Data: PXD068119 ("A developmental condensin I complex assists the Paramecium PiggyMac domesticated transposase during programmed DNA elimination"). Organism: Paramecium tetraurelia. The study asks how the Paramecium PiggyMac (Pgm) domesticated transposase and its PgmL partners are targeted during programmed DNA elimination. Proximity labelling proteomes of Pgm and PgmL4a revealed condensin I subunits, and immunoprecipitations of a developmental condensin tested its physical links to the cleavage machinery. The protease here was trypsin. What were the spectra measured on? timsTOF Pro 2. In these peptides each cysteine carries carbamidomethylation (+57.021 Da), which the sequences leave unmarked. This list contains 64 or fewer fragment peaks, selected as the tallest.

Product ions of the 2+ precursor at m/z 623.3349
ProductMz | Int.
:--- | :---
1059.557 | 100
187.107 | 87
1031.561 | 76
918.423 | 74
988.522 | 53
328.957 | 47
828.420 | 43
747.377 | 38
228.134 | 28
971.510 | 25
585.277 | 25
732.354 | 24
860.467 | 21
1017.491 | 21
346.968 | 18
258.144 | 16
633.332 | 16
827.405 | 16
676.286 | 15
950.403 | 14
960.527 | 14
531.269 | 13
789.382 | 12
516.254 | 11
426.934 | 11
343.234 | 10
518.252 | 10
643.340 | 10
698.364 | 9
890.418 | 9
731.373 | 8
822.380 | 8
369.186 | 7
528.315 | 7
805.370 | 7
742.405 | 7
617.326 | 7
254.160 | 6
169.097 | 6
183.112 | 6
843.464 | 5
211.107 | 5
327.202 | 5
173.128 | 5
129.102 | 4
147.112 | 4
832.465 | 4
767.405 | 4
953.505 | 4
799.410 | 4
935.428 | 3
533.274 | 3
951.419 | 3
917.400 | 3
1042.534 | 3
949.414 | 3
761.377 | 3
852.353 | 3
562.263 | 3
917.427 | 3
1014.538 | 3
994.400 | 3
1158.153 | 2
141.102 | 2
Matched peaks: 187.11 y2 +PA | 258.14 y3 +A | 633.33 b5 | 747.38 b6 +N | 860.47 b7 +L | 988.52 b8 +Q | 1059.56 b9 +A | 169.10 y2-H2O | 971.51 b8-NH3 | 1042.53 b9-NH3 | 832.47 a7 | 960.53 a8 | 1031.56 a9
Candidate sequences:
  RLFTDNLQAPA (confidence 0.98)
Matched intensity: 45%
Bonds covered: 5 of 10
Neutral mass: 1244.655 Da
Termini: one end was not made by the enzyme